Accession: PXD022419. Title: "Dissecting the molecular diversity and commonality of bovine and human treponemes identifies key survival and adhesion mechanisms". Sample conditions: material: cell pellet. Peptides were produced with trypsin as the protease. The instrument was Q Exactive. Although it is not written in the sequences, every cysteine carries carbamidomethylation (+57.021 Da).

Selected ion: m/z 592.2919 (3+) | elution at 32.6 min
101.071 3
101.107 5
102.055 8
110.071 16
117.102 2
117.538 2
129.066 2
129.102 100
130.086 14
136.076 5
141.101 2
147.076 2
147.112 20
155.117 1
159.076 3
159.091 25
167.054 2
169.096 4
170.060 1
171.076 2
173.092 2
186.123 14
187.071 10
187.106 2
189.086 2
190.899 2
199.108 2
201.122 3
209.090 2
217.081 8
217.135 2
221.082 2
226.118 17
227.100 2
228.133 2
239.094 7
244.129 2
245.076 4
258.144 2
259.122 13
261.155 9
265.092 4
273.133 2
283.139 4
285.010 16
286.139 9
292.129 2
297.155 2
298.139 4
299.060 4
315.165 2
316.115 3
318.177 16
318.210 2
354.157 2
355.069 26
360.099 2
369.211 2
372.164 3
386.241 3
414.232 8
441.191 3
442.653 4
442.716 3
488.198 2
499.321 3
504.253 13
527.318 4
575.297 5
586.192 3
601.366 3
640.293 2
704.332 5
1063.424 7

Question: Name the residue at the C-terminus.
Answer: Lysine (K).

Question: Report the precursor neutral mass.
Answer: By the relation M = (m/z − 1.00728) × 3, M is 1773.854 Da.

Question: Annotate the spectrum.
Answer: y1 147.11, y2 261.16, y3 318.18, y4 504.25, y5 575.30, y6 704.33, y9 1063.42, b2 186.12, b3 315.17, b4 414.23, b5 527.32, y1-H2O 129.10, y1-NH3 130.09, y2-NH3 244.13, b2-NH3 169.10, b3-H2O 297.16, b3-NH3 298.14, b4-NH3++ 199.11, a1 101.11, a4 386.24, a5 499.32, internal-GEV 286.14, internal-DEA 316.12, internal-DED 360.10, internal-KDED 488.20, imm E 102.06, imm W 159.09

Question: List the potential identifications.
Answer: KGEVLGKDEDEAWGNK
How sure: secure

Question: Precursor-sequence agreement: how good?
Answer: Using the theoretical m/z of 592.2917, one obtains an error of +0.3 ppm.

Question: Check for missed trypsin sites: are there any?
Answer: The chain stayed uncut after K1 and K7, which makes 2.

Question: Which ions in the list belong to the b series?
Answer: b2, b3, b4 and b5.